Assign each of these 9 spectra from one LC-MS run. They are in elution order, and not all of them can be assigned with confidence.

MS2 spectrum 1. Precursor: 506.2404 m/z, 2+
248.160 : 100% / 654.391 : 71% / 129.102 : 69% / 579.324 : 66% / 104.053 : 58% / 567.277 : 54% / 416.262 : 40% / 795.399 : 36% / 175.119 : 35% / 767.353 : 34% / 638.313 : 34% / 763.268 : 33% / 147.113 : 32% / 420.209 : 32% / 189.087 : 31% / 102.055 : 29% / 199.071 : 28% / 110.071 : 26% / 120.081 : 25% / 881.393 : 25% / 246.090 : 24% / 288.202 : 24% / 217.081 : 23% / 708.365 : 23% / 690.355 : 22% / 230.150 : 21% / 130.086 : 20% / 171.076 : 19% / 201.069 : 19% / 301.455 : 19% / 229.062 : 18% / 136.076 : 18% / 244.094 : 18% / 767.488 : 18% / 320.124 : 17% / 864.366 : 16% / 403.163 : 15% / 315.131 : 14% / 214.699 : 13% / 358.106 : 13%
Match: ESSEYQRI
How sure: high, 99%
Modified residues: none
Elemental formula: C42H66N12O17
Intensity explained: 28%
Fragment ions: y(4)+ 579.324; y(3)+ 416.262; y(6)+ 795.399; a(2)+ 189.087; a(1)+ 102.055; b(2)-H2O+ 199.071; y(2)+ 288.202; b(2)+ 217.081; y(5)+ 708.365; y(5)-H2O+ 690.355; imm. Y 136.076

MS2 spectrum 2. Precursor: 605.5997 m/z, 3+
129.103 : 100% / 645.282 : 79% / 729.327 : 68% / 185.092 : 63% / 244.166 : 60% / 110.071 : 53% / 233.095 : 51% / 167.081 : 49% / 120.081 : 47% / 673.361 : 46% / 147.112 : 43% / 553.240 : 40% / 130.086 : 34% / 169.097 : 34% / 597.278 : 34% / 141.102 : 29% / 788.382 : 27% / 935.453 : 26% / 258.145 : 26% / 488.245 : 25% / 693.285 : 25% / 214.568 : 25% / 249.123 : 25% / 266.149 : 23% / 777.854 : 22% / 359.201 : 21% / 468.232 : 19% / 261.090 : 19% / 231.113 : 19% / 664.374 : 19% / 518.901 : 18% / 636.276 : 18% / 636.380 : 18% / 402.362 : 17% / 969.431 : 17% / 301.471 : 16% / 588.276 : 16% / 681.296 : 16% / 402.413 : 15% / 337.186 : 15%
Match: EMPPAPSHFQC[+57.0215]QEEK
How sure: fairly high, 90%
Modified residues: carbamidomethylation on C11
Elemental formula: C77H115N21O26S2
Intensity explained: 53%
Fragment ions: y(1)-H2O+ 129.103; y(10)++ 645.282; y(12)++ 729.327; imm. H 110.071; a(2)+ 233.095; imm. F 120.081; y(1)+ 147.112; y(8)++ 553.240; y(1)-NH3+ 130.086; internal PSHFQ 597.278; y(2)-H2O+ 258.145; y(5)+ 693.285; internal PPA 266.149; y(13)++ 777.854; b(2)+ 261.090; y(13)+++ 518.901; y(10)-H2O++ 636.276

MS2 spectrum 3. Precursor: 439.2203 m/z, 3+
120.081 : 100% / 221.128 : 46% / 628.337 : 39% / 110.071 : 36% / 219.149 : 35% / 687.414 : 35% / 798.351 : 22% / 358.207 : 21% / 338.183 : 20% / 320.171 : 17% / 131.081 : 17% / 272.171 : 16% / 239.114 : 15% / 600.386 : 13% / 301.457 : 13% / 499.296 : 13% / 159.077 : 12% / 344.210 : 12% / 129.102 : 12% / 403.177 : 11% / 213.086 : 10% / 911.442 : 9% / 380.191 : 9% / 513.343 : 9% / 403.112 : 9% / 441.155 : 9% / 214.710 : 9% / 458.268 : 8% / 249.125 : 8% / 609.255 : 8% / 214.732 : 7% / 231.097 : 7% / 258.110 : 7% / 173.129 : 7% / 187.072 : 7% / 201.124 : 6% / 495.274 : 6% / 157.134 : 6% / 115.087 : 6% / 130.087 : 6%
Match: FVSAIDGMHPNK
How sure: fairly high, 90%
Modified residues: none
Elemental formula: C58H90N16O17S
Intensity explained: 42%
Fragment ions: imm. F 120.081; imm. H 110.071; a(2)+ 219.149; y(7)+ 798.351; y(3)+ 358.207; y(2)++ 131.081; y(1)-H2O+ 129.102; y(8)+ 911.442; internal DGMH 441.155; y(4)+ 495.274; y(1)-NH3+ 130.087

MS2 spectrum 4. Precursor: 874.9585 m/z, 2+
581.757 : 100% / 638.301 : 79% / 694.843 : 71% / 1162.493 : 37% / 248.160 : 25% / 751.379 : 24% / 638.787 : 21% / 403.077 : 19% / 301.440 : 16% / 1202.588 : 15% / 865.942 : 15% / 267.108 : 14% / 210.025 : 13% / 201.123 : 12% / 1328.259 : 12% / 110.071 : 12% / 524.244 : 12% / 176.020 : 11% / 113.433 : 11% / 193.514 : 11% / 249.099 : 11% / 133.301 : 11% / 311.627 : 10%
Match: HEMGREHVADLLLTK
How sure: fairly high, 90%
Modified residues: none
Elemental formula: C75H125N23O23S
Intensity explained: 71%
Fragment ions: b(10)++ 581.757; b(11)++ 638.301; b(12)++ 694.843; b(10)+ 1162.493; y(2)+ 248.160; b(13)++ 751.379; prec-H2O++ 865.942; b(2)+ 267.108; imm. H 110.071; b(9)++ 524.244; b(2)-H2O+ 249.099

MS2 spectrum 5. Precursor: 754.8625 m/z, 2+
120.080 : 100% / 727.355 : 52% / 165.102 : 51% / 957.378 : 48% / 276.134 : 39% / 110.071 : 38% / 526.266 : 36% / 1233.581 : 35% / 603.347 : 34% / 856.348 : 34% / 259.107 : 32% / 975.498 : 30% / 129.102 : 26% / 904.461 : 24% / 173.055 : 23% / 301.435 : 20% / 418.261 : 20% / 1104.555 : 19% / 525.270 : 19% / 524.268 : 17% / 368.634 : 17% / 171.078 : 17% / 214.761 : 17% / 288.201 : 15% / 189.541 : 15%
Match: FQEEADSVGQSLAK
How sure: fairly high, 90%
Modified residues: none
Elemental formula: C64H101N17O25
Intensity explained: 46%
Fragment ions: imm. F 120.080; b(2)+ 276.134; y(12)+ 1233.581; y(6)+ 603.347; b(2)-NH3+ 259.107; y(10)+ 975.498; y(1)-H2O+ 129.102; y(9)+ 904.461; y(4)+ 418.261; y(11)+ 1104.555

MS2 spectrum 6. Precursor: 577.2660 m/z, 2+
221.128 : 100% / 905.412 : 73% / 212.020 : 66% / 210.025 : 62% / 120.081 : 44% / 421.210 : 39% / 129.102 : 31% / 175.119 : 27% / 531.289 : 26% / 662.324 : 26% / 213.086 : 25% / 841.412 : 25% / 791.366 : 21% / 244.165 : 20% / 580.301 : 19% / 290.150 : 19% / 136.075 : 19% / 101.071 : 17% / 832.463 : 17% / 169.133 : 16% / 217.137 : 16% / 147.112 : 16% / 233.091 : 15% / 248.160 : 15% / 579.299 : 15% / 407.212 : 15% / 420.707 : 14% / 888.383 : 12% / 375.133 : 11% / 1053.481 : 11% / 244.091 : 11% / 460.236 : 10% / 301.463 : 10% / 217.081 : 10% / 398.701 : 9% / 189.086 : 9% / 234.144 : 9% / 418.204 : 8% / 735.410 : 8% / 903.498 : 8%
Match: TFNEMLQDR
How sure: high, 99%
Modified residues: none
Elemental formula: C48H76N14O17S
Intensity explained: 42%
Fragment ions: a(2)+ 221.128; y(7)+ 905.412; imm. F 120.081; y(1)+ 175.119; y(4)+ 531.289; y(5)+ 662.324; y(6)+ 791.366; y(2)+ 290.150; imm. Q 101.071; y(7)-NH3+ 888.383; internal NEM 375.133; y(3)+ 418.204

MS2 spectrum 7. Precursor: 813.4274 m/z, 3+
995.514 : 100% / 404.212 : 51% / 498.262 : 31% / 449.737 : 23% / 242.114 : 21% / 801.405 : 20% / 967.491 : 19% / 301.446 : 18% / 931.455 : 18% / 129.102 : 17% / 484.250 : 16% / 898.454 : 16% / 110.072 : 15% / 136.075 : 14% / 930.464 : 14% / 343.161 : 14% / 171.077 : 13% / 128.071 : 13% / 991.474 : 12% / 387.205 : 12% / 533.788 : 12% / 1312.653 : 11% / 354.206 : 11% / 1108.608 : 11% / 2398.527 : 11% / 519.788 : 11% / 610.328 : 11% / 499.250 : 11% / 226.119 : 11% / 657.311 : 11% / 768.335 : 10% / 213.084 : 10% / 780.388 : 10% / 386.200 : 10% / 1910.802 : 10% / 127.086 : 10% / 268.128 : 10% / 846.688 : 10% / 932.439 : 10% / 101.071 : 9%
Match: AIGQSREPQVYTLPPPAEELSR
How sure: fairly high, 90%
Modified residues: none
Elemental formula: C107H172N30O35
Intensity explained: 45%
Fragment ions: y(9)+ 995.514; y(9)++ 498.262; y(8)++ 449.737; y(7)+ 801.405; b(9)+ 967.491; b(9)++ 484.250; y(8)+ 898.454; imm. Y 136.075; b(10)++ 533.788; b(12)-H2O+ 1312.653; y(10)+ 1108.608; internal PQ 226.119; internal IGQS 386.200; imm. Q 101.071

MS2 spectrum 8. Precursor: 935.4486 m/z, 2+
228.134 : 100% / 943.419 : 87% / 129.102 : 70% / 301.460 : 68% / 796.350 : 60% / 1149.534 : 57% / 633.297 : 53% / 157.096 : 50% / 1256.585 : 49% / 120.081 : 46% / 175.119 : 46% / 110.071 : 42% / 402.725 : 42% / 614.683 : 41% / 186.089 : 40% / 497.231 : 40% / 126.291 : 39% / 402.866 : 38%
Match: GVAVSEAEALFYEQNSR
How sure: fairly high, 90%
Modified residues: none
Elemental formula: C81H124N22O29
Intensity explained: 58%
Fragment ions: b(3)+ 228.134; y(7)+ 943.419; a(2)+ 129.102; y(6)+ 796.350; y(5)+ 633.297; b(2)+ 157.096; y(10)+ 1256.585; imm. F 120.081; y(1)+ 175.119

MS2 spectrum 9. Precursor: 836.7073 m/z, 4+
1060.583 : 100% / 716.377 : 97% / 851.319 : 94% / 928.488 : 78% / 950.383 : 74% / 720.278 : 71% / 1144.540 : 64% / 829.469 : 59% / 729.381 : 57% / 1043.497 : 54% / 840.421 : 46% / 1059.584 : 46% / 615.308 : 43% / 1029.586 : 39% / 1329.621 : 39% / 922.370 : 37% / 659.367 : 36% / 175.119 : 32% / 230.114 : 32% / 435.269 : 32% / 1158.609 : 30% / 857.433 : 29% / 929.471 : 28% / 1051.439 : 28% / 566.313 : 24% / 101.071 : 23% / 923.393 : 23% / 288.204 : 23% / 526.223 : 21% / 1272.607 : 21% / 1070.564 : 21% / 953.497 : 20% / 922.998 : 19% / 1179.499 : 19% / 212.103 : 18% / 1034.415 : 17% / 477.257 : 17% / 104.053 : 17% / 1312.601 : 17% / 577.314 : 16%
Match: RTDELPQLVTLPHPNLHGPEILDVPSTVQK
How sure: low, 60%
Fragment ions: b(7)+ 840.421; b(5)+ 615.308; y(6)+ 659.367; imm. Q 101.071; b(8)+ 953.497; b(8)++ 477.257; b(10)++ 577.314

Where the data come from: Sample source (organism): Sus scrofa domesticus. The peptides come from proteins digested with trypsin. The measurements used Q Exactive HF as the mass spectrometer and HCD for fragmentation.